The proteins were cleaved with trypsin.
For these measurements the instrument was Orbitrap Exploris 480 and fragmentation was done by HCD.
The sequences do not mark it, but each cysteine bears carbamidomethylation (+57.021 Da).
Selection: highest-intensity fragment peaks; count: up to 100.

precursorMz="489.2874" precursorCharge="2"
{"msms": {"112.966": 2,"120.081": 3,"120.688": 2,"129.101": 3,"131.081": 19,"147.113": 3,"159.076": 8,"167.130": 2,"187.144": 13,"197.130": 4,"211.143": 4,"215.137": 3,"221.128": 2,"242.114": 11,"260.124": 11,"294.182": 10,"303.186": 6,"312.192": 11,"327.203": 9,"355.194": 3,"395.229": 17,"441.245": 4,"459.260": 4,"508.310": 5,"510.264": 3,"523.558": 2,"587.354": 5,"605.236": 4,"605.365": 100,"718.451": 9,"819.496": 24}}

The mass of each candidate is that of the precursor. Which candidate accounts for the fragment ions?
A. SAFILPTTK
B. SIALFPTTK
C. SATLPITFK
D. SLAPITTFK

Answer: C (SATLPITFK).

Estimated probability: 99%
Fragment assignments: 147.113 = y1, 294.182 = y2, 395.229 = y3, 508.310 = y4, 605.365 = y5, 303.186 = y5 2+, 718.451 = y6, 819.496 = y7, 159.076 = b2, 260.124 = b3, 129.101 = y1-H2O, 587.354 = y5-H2O, 242.114 = b3-H2O, 355.194 = b4-H2O, 131.081 = a2, 187.144 = int TL-CO, 197.130 = int TL-H2O, 211.143 = int LP, 215.137 = int TL, 312.192 = int TLP, 459.260 = int PITF, 120.081 = imm(F)